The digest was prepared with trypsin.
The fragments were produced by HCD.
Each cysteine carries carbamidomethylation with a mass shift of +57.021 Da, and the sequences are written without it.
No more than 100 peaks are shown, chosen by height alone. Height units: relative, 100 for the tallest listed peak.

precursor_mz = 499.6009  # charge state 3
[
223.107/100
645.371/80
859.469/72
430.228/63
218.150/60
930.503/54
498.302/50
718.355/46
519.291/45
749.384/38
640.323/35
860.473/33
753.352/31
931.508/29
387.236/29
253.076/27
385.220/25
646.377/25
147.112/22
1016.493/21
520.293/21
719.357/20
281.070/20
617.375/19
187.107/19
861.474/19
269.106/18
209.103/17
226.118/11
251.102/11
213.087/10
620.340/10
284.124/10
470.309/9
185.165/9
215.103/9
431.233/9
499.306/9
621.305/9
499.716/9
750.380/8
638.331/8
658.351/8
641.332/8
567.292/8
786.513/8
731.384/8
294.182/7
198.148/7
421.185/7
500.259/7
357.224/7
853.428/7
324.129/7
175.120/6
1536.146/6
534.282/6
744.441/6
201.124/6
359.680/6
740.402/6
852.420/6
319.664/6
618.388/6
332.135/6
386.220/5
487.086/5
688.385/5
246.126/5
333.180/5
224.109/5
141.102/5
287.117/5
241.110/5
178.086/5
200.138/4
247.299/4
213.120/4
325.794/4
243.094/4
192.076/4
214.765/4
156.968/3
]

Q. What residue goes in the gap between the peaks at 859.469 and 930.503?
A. Peak-to-peak difference 71.034; matches alanine (A), residue mass 71.037.

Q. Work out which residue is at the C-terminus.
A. Lysine, written K.

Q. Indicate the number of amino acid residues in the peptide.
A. The peptide has 13 residues.

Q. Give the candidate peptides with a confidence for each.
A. RVELFVDAHPDAK (99%)

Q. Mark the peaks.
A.
mz,ion
147.112,y1
218.150,y2
333.180,y3
430.228,y4
567.292,y5
638.331,y6
319.664,y6++
753.352,y7
852.420,y8
621.305,y11++
385.220,b3
645.371,b5
744.441,b6
859.469,b7
930.503,b8
534.282,b9++
640.323,b11++
200.138,y2-H2O
201.124,y2-NH3
357.224,a3
617.375,a5
187.107,int(VD-CO)
209.103,int(AH)
213.087,int(PD)
215.103,int(VD)
284.124,int(PDA)
324.129,int(DAH)
421.185,int(DAHP)
386.220,b3 isotope
431.233,y4 isotope
646.377,b5 isotope
860.473,b7 isotope
861.474,b7 2nd isotope
931.508,b8 isotope

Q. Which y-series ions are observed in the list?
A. y1, y2, y3, y4, y5, y6, y7, y8 and y11.

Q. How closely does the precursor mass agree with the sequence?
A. The expected m/z is 499.6001, making the error +1.7 ppm.

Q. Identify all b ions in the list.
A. b3, b5, b6, b7, b8, b9 and b11.